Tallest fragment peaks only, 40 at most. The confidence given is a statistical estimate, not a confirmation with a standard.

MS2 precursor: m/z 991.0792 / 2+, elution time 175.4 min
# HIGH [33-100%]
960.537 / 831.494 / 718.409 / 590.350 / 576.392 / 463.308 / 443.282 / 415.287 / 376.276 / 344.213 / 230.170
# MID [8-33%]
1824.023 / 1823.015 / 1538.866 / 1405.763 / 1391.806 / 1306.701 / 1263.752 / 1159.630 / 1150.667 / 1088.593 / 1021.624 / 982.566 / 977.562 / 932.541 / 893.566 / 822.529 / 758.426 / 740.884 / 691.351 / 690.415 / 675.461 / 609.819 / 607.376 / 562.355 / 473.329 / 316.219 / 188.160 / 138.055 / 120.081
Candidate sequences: {"[TMT6plex]-NVFQLEQAFVLSK[TMT6plex]": 0.99}
Modifications: a TMT 6/10/11-plex tag on the N-terminus and a TMT 6/10/11-plex tag on K13
Molecular formula: C87[13C]8H151N19[15N]2O24
Monoisotopic mass: 1980.1450 Da
Precursor error: -0.6 ppm
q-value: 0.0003
Protein: Alpha-N-acetylglucosaminidase (NAGLU, P54802)
Protein positions: 700-712
Taxon: Homo sapiens
Measured neutral mass: 1980.144 Da
Interpreted peaks:
120.08	imm(F)
230.17	tag ion
316.22	a1
344.21	b1
376.28	y1
415.29	a2
443.28	b2
463.31	y2
562.36	a3
576.39	y3
590.35	b3
675.46	y4
690.42	a4
718.41	b4
822.53	y5
831.49	b5
893.57	y6
932.54	a6
960.54	b6
982.57	p-NH3 2+
1021.62	y7
1088.59	b7
1150.67	y8
1159.63	b8
1263.75	y9
1306.70	b9
1391.81	y10
1405.76	b10
1538.87	y11

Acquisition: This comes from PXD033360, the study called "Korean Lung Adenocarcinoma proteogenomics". Sampled organism(s): Homo sapiens. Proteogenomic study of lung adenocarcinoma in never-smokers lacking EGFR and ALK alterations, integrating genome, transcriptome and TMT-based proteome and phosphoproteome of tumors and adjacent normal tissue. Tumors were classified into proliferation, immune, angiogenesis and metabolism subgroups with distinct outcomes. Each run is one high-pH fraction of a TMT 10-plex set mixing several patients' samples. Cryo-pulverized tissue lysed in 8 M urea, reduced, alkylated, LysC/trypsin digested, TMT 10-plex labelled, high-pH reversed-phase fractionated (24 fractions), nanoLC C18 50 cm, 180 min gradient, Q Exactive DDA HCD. Sample conditions: material: lung tissue; clinical group: never-smoker lung adenocarcinoma without EGFR or ALK alteration; extract: tryptic peptides, high-pH reversed-phase fraction, global proteome; fraction: 22. Proteolytic enzyme: trypsin. Recorded with HCD fragmentation (instrument: Q Exactive).